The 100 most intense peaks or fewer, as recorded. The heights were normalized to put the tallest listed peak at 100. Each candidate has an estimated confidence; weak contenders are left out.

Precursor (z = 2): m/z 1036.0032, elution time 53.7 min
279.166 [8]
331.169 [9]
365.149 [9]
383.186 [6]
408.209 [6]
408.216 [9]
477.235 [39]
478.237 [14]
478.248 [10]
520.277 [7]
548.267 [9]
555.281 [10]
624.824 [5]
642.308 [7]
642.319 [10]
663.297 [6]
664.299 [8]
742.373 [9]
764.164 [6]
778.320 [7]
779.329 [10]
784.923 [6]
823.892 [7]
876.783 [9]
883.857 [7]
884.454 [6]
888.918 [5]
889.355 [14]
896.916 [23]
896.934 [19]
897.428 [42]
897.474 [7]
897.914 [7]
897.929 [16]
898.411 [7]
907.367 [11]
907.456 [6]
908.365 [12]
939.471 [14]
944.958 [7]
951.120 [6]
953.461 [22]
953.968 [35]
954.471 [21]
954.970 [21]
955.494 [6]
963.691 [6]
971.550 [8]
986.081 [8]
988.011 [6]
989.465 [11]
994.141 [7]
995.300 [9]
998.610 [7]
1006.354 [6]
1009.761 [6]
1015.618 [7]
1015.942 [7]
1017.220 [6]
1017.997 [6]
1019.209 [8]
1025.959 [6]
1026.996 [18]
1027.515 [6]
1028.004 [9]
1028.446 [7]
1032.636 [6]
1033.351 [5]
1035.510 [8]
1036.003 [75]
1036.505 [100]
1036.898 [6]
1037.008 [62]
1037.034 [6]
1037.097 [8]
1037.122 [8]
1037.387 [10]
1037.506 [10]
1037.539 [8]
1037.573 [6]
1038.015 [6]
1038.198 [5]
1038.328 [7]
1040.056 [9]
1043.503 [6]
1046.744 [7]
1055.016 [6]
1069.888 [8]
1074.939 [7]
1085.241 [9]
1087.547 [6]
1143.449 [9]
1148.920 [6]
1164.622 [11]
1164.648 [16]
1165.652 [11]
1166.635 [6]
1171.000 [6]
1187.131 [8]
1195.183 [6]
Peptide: FDITADDEPLGRVSFELF (0.99)
Monoisotopic mass: 2069.9946 Da; Share of listed intensity explained: 50%; Bonds covered: 11 of 17; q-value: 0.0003; Precursor neutral mass: 2069.992 Da
Fragment ions: [(1036.505, "p^2 M+1"), (1036.003, "p^2"), (1037.008, "p^2 M+2"), (477.235, "b4"), (953.968, "y17-NH3^2"), (896.916, "b16^2"), (953.461, "b17^2"), (954.970, "y17-NH3^2 M+2"), (954.471, "y17-NH3^2 M+1"), (1026.996, "p-H2O^2"), (1164.648, "y10"), (889.355, "b8-H2O"), (478.237, "b4 M+1"), (908.365, "b8 M+1"), (907.367, "b8"), (1165.652, "y10 M+1"), (555.281, "y4"), (548.267, "b5"), (408.216, "y3"), (279.166, "y2"), (823.892, "b15-NH3^2"), (944.958, "b17-NH3^2"), (520.277, "a5"), (897.474, "y7"), (642.308, "y5"), (778.320, "b7"), (663.297, "b6")]

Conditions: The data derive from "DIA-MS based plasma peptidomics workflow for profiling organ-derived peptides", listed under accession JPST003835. Origin (species): Mus musculus. Recorded for this sample: material: muscle; extract: endogenous peptide extract. No protease was used to prepare these peptides. Note that the instrument was timsTOF HT.